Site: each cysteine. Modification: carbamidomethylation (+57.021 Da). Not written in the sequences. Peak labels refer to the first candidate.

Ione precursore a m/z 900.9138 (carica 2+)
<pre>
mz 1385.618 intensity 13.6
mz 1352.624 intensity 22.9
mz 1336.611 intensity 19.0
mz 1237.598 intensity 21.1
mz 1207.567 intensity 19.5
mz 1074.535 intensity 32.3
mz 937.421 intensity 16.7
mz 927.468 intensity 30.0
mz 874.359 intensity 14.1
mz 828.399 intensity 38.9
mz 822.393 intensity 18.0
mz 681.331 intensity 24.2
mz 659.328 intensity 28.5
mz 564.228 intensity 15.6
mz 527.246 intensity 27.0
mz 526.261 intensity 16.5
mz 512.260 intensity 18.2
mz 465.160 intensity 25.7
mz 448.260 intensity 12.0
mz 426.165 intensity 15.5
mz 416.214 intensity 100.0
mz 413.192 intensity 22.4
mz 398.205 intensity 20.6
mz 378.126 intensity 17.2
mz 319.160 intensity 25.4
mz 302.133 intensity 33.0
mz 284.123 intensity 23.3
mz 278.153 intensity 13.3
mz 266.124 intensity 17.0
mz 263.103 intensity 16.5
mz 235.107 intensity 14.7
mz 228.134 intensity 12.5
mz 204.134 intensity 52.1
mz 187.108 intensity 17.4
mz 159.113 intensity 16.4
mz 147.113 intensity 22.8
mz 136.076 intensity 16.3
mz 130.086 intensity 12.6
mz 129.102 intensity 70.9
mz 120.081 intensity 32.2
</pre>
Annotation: Imm-F at 120.081 | y1-H2O at 129.102 | y1-NH3 at 130.086 | Imm-Y at 136.076 | y1 at 147.113 | a2 at 159.113 | b2 at 187.108 | y2 at 204.134 | int(DF-CO) at 235.107 | int(DF) at 263.103 | int(HQ) at 266.124 | b3-H2O at 284.123 | b3 at 302.133 | y3 at 319.160 | int(DFD) at 378.126 | y4-H2O at 398.205 | int(FHQ) at 413.192 | y4 at 416.214 | int(FDY) at 426.165 | int(SDFD) at 465.160 | int(VFHQ) at 512.260 | y5-NH3 at 527.246 | b5 at 564.228 | y6 at 681.331 | y7 at 828.399 | b7 at 874.359 | y8 at 927.468 | y9 at 1074.535 | y10 at 1237.598 | y11 at 1352.624 | b11 at 1385.618
ID: VSDFDYFVFHQPN(+0.98)GK (confidence 99%)
Modifications: deamidation on N13
Chemical formula: C85H113N19O25
Monoisotopic mass: 1799.8155 Da
Error: -1.4 ppm
Intensity explained: 84%
Measured neutral mass: 1799.813 Da
Order not shown by the fragments: V1-S2, H10-Q11

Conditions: Sample conditions: organism: Metallosphaera javensis; material: whole cells; treatment: none (host monoculture). Digestion: trypsin. Fragmentation by HCD; spectra measured on Orbitrap Exploris 480.